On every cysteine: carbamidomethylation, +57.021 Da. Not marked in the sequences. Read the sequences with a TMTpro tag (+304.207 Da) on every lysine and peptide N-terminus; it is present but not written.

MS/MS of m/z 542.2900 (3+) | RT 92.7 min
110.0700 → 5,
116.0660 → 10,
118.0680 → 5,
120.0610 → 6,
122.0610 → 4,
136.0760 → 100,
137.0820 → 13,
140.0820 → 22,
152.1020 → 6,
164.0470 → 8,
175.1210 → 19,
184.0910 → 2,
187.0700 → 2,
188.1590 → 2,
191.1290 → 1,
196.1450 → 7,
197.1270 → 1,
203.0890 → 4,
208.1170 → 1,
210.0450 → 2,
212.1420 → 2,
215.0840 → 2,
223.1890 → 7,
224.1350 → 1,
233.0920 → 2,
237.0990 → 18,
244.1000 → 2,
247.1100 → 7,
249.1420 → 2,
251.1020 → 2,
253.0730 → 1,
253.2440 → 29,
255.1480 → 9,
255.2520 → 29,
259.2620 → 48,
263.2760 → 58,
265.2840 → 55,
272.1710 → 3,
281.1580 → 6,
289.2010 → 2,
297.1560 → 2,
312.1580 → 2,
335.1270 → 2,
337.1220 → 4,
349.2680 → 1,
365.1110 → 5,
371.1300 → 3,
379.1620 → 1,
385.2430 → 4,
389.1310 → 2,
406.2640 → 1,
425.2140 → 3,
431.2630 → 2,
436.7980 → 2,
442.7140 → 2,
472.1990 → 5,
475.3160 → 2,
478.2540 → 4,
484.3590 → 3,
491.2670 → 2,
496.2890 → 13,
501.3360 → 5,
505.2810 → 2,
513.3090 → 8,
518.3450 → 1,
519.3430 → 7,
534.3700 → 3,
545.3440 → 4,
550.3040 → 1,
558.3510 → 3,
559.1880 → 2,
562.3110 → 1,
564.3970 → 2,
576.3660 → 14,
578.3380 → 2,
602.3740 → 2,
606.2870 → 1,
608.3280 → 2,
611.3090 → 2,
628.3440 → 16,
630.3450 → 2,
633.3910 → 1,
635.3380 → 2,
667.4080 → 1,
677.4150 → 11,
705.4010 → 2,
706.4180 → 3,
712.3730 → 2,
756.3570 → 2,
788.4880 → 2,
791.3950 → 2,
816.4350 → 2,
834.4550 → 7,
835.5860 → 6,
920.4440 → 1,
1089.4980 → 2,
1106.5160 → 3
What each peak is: 175.12 = y1 +R, 272.17 = y2 +P, 513.31 = y4 +QL, 628.34 = y5 +D, 791.40 = y6 +Y, 920.44 = y7 +E, 1106.52 = y9 +GE, 519.34 = b2 +IT, 576.37 = b3 +G, 705.40 = b4 +E, 834.46 = b5 +E, 255.15 = y2-NH3, 496.29 = y4-NH3, 611.31 = y5-NH3, 1089.50 = y9-NH3, 501.34 = b2-H2O, 558.35 = b3-H2O, 816.44 = b5-H2O, 677.42 = a4, 136.08 = imm. Y
ID: ITGEEYDQLPR
Estimated confidence: very high
Competing matches: -
Modifications: only the fixed ones
Formula: C65[13C]7H114N16[15N]2O24
Explained intensity: 33%
Bonds covered: 8 of 10
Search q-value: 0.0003
Residues the ladder does not order: I1-T2, Q8-L9

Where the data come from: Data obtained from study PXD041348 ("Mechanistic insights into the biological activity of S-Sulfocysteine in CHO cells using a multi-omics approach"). The sample material stems from Cricetulus griseus. Conditions of this sample: run type: fraction series; strain: CHO-K1 GS; material: cells; extract: tryptic peptides, high pH reversed-phase fraction; fraction: fraction 1. enzyme=trypsin. Instrument = timsTOF Pro.